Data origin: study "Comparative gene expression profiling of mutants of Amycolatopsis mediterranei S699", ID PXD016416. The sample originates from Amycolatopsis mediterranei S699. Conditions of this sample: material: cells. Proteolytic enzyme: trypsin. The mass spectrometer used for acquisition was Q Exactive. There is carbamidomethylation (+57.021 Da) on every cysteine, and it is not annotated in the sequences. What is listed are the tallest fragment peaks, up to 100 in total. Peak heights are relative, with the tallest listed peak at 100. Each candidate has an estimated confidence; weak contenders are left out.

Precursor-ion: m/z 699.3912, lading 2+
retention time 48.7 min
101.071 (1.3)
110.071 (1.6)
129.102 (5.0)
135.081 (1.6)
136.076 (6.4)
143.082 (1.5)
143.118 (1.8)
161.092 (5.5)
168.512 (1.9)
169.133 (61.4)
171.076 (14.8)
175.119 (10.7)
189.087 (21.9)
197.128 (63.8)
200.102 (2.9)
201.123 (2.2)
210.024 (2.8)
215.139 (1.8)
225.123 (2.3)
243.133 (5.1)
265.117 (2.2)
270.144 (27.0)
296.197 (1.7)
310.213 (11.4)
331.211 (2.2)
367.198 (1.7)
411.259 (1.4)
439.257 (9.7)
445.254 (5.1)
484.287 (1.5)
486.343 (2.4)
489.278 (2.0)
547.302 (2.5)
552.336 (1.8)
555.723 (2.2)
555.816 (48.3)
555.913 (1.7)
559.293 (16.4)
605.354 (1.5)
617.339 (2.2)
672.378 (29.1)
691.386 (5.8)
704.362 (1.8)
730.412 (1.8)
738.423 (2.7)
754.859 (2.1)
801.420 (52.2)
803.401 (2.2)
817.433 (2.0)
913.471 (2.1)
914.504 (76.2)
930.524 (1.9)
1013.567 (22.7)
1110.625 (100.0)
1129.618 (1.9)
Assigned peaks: 175.119 (y1 +R); 331.211 (y3 +GV); 445.254 (y4 +N); 559.293 (y5 +N); 672.378 (y6 +L); 801.420 (y7 +E); 914.504 (y8 +I); 1013.567 (y9 +V); 1110.625 (y10 +P); 555.816 (y10^2); 605.354 (y11^2 +V); 189.087 (b2 +TS); 547.302 (y10-NH3^2); 171.076 (b2-H2O); 270.144 (b3-H2O); 367.198 (b4-H2O); 161.092 (a2); 169.133 (VP-CO internal); 197.128 (VP internal); 215.139 (IE-CO internal); 225.123 (IE-H2O internal); 243.133 (IE internal); 296.197 (VPV internal); 310.213 (PVI internal); 439.257 (PVIE internal); 552.336 (PVIEL internal)
Peptide matches:
- TSVPVIELNNGVR (prob. 99%)
Modifications: none; Chemical formula: C60H104N18O20; Monoisotopic mass: 1396.7674 Da; Bond coverage: 10 of 12; From protein: Oxidoreductase (RAM_34775, A0A9R0P331); Observed mass: 1396.768 Da